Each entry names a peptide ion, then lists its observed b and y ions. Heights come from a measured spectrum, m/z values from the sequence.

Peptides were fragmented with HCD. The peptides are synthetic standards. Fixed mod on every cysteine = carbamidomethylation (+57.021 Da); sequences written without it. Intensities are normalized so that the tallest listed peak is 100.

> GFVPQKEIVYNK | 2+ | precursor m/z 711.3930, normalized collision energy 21
147.113	3	y1
205.097	13	b2
261.156	7	y2
304.166	11	b3
424.219	8	y3
523.287	3	y4
559.814	100	y9++
609.348	12	y10++
636.372	1	y5
765.414	1	y6
786.414	1	b7
893.509	1	y7
899.499	3	b8
998.567	9	b9
1021.568	1	y8
1118.620	40	y9
1161.630	5	b10
1275.673	4	b11

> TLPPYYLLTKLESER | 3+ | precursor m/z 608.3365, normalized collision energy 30
175.119	5	y1
215.139	17	b2
381.211	3	y6++
391.194	4	y3
431.735	2	y7++
520.236	11	y4
626.351	5	y10++
633.320	14	y5
707.882	6	y11++
756.409	43	y12++
761.415	4	y6
804.935	100	y13++
848.455	5	b7
862.463	7	y7
961.539	2	b8
975.547	3	y8
1088.631	1	y9
1251.694	1	y10

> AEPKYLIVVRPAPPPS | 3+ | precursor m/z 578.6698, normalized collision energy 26
106.050	1	y1
201.087	2	b2
203.103	7	y2
298.140	1	b3
300.155	7	y3
397.208	4	y4
408.237	1	b7++
426.235	1	b4
457.771	1	b8++
565.298	1	y6
585.356	3	b10++
589.298	1	b5
633.882	1	b11++
669.401	100	b12++
702.382	1	b6
717.927	7	b13++
718.935	1	y13++
721.399	1	y7
766.453	3	b14++
767.461	1	y14++
815.466	1	b7
820.468	1	y8
914.535	1	b8
919.536	1	y9

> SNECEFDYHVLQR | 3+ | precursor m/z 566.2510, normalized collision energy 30
175.119	30	y1
202.082	88	b2
303.178	27	y2
326.698	41	y5++
331.125	52	b3
408.230	69	y6++
416.262	90	y3
465.743	44	y7++
491.155	2	b4
515.330	100	y4
539.277	94	y8++
603.799	69	y9++
652.389	80	y5
683.814	80	y10++
748.335	42	y11++
805.357	2	y12++
815.452	50	y6
930.479	47	y7
1077.548	36	y8
1206.590	14	y9

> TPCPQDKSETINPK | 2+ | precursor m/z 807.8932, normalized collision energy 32
147.113	13	y1
199.108	13	b2
244.166	100	y2
358.208	31	y3
359.138	15	b3
471.293	4	y4
572.340	8	y5
572.751	3	b10++
580.301	3	y10++
584.250	4	b5
628.828	49	y11++
686.314	4	b12++
699.277	11	b6
701.383	3	y6
708.843	42	y12++
734.840	3	b13++
757.369	24	y13++
788.415	16	y7
827.372	5	b7
916.510	19	y8
1031.537	9	y9
1043.446	8	b9
1144.494	4	b10
1256.648	53	y11
1371.621	24	b12
1416.679	9	y12

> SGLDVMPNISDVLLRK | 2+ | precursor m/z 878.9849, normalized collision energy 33
147.113	7	y1
258.145	11	b3
303.214	3	y2
373.172	35	b4
416.298	2	y3
472.240	26	b5
529.382	4	y4
577.848	18	y10++
603.281	16	b6
628.450	9	y5
643.368	8	y11++
743.477	4	y6
830.509	11	y7
943.594	3	y8
1057.636	7	y9
1154.689	100	y10
1285.730	30	y11
1384.798	5	y12
1499.825	3	y13

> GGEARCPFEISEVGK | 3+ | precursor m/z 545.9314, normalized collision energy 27
115.050	10	b2
147.113	5	y1
204.134	17	y2
244.093	11	b3
303.203	17	y3
315.130	2	b4
316.134	9	b6++
316.684	11	y6++
364.661	21	b7++
432.245	9	y4
438.195	33	b8++
471.231	12	b5
502.716	45	b9++
503.266	8	y9++
519.277	77	y5
559.258	8	b10++
583.282	5	y10++
631.262	35	b6
632.361	89	y6
661.332	26	y11++
696.851	62	y12++
761.404	100	y7
875.383	19	b8
908.472	13	y8
1004.425	28	b9

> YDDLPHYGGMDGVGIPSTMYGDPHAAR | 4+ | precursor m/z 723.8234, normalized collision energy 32
175.119	9	y1
227.630	5	y4++
246.156	4	y2
276.156	33	y5++
279.098	7	b2
317.193	9	y3
362.180	2	y7++
394.124	15	b3
434.868	9	y12+++
443.712	9	y8++
454.252	4	y4
509.232	6	y9++
551.305	100	y5
559.756	6	y10++
603.272	6	y11++
651.798	55	y12++
661.261	5	b12++
666.332	6	y6
708.340	1	y13++
723.353	41	y7
736.851	1	y14++
739.306	3	b14++
741.320	4	b6
872.410	2	y17++
886.417	33	y8
904.384	4	b7
961.405	2	b8
1017.457	12	y9
1118.505	10	y10
1205.537	9	y11
1264.494	4	b11
1302.590	7	y12
1321.515	12	b12
1420.584	3	b13
1477.605	18	b14
1590.689	3	b15

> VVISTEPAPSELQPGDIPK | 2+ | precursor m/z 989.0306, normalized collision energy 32
147.113	2	y1
199.144	38	b2
244.166	25	y2
312.228	13	b3
357.250	6	y3
399.260	4	b4
500.308	1	b5
529.298	2	y5
590.814	30	y11++
626.351	68	y6
629.350	4	b6
674.859	11	y13++
739.380	1	y14++
754.409	6	y7
797.440	1	b8
867.493	9	y8
996.536	3	y9
1083.568	3	y10
1180.621	55	y11
1251.658	7	y12
1348.711	100	y13
1477.753	6	y14
1578.801	5	y15
1665.833	7	y16